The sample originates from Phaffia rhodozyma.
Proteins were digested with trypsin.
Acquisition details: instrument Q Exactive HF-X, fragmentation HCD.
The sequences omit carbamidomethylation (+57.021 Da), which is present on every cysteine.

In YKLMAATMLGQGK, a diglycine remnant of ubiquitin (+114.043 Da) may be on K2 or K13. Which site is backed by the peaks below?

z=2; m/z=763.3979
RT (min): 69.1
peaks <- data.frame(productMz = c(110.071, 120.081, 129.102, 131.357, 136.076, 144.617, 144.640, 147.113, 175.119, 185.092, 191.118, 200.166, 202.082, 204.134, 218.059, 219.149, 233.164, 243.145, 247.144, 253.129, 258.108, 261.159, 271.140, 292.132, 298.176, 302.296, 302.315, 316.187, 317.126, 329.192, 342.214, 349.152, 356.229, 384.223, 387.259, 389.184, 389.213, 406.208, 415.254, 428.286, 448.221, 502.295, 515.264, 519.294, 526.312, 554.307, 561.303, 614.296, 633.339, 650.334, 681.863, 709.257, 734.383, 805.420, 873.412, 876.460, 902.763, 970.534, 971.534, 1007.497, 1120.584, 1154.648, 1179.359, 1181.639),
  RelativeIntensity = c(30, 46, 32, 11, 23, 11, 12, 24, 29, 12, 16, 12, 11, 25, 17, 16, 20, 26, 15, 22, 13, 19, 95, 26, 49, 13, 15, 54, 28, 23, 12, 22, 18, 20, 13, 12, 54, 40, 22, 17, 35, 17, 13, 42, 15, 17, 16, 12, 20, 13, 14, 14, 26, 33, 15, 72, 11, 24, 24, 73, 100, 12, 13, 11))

Supporting ion data: y(9) at 876.460, y(10) at 1007.497 and y(11) at 1120.584. Fit: K2, not K13. Site: K2. Peptide: YK(gg)LMAATMLGQGK.

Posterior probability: 99%
Peak annotations:
ion	m/z
y(11)	1120.58
y(10)	1007.50
y(9)	876.46
y(4)	389.21
b(3)	519.29
b(2)	406.21
y(8)	805.42
y(1)-H2O	129.10
y(7)	734.38
y(2)	204.13
y(1)	147.11
Imm-Y	136.08
y(6)	633.34
y(5)	502.30
y(12)++	681.86
b(4)	650.33
b(2)-NH3	389.18